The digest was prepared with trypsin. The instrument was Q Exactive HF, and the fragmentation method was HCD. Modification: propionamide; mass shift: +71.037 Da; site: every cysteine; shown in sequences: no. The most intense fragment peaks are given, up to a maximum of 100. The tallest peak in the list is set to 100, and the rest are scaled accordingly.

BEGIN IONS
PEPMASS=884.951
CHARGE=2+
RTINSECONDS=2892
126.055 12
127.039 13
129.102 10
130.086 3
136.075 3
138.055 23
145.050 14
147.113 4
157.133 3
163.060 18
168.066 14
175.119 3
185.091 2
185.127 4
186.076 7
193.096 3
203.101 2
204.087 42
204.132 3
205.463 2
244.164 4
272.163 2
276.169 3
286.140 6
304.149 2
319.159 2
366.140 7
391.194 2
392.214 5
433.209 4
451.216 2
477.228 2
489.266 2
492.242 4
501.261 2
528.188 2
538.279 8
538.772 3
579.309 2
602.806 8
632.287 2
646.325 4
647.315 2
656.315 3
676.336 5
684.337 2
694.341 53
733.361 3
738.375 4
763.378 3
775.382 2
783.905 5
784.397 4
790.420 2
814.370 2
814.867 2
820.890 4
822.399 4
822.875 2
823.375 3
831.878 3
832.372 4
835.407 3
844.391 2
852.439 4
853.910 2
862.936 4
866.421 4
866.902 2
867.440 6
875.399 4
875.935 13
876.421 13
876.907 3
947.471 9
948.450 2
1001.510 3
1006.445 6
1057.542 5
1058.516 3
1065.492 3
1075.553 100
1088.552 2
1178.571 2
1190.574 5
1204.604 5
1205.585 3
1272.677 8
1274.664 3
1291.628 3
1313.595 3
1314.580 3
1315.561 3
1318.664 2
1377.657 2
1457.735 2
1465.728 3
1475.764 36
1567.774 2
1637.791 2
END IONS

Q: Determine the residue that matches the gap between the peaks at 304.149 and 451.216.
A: For a gap of 147.067, the match is phenylalanine (F), with residue mass 147.068.

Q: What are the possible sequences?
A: TTTFKDPRPGFESGTK
Match probability: 99%
Alternative assignments: nothing close

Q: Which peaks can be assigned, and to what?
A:
147.113: y1 +K
392.214: y4 +SGT
822.399: y8
1075.553: y10 +PR
538.279: y10^2+
1190.574: y11 +D
1318.664: y12 +K
1465.728: y13 +F
733.361: y13^2+
783.905: y14^2+ +T
203.101: b2 +TT
304.149: b3 +T
451.216: b4 +F
579.309: b5 +K
694.341: b6 +D
947.471: b8 +PR
1377.657: b12
129.102: y1-18
130.086: y1-17
1057.542: y10-18
1058.516: y10-17
775.382: y14-17^2+
185.091: b2-18
286.140: b3-18
433.209: b4-18
676.336: b6-18
875.935: precursor-18^2+
876.421: precursor-17^2+
391.194: FKD internal
492.242: TFKD internal

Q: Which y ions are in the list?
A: y1, y4, y8, y10, y11, y12, y13 and y14.

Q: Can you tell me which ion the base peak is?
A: Assignment for m/z 1075.553: y10, i.e. the last 10 residues (PRPGFESGTK), charge 1+.

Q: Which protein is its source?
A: NEDD4-like E3 ubiquitin-protein ligase WWP2 (WWP2, O00308), residues 469 to 484.

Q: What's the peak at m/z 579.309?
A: The signal at m/z 579.309 corresponds to b5, namely the first 5 residues (TTTFK), charge 1+.